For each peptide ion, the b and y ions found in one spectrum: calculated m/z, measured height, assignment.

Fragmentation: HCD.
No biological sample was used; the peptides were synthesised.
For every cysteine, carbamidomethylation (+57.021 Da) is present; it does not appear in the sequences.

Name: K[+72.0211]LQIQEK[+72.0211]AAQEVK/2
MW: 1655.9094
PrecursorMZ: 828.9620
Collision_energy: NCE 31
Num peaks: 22
147.11 36 y1+
246.18 30 y2+
314.21 100 b2+
375.22 10 y3+
442.27 85 b3+
503.28 14 y4+
555.35 11 b4+
574.32 20 y5+
608.33 3 y10++
641.85 3 b10++
645.36 20 y6+
683.41 8 b5+
706.38 5 b11++
728.90 3 y12++
812.45 4 b6+
974.52 40 y8+
1012.57 2 b7+
1083.60 2 b8+
1102.57 62 y9+
1215.66 21 y10+
1343.72 22 y11+
1456.80 7 y12+

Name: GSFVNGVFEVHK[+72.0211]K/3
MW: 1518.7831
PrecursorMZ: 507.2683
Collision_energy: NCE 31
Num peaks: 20
145.06 26 b2+
147.11 80 y1+
242.65 2 y3++
292.13 83 b3+
292.18 11 y4++
347.23 40 y2+
356.70 2 y5++
391.20 11 b4+
430.24 56 y6++
479.77 16 y7++
484.29 48 y3+
565.30 60 y9++
583.36 34 y4+
614.84 20 y10++
688.37 20 y11++
712.40 25 y5+
859.47 100 y6+
958.54 8 y7+
1015.56 19 y8+
1129.60 9 y9+

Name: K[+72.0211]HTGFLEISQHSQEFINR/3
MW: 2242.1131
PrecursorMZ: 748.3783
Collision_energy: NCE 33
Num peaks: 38
175.12 13 y1+
289.16 5 y2+
322.16 2 b5++
338.18 100 b2+
402.25 5 y3+
439.23 11 b3+
443.23 2 b7++
447.23 2 y7++
496.25 2 b4+
515.76 18 y8++
549.31 13 y4+
623.30 9 y10++
643.32 7 b5+
678.36 11 y5+
679.84 8 y11++
719.36 2 b12++
744.37 4 y12++
756.40 9 b6+
783.39 2 b13++
800.91 9 y13++
806.42 20 y6+
847.91 2 b14++
874.44 3 y14++
885.45 22 b7+
893.45 54 y7+
902.95 13 y15++
921.44 2 b15++
953.48 26 y16++
998.53 6 b8+
1022.01 3 y17++
1030.51 34 y8+
1085.56 3 b9+
1158.57 10 y9+
1213.62 7 b10+
1245.60 31 y10+
1358.68 9 y11+
1487.72 8 y12+
1600.81 2 y13+

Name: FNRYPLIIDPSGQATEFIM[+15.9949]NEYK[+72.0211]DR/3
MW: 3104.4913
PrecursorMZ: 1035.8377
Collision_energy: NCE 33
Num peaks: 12
175.12 67 y1+
490.26 18 y3+
653.33 24 y4+
791.42 15 b6+
896.41 29 y6+
904.50 29 b7+
1017.59 22 b8+
1043.45 39 y7+
1132.61 100 b9+
1156.53 15 y8+
1303.60 26 y9+
1432.64 16 y10+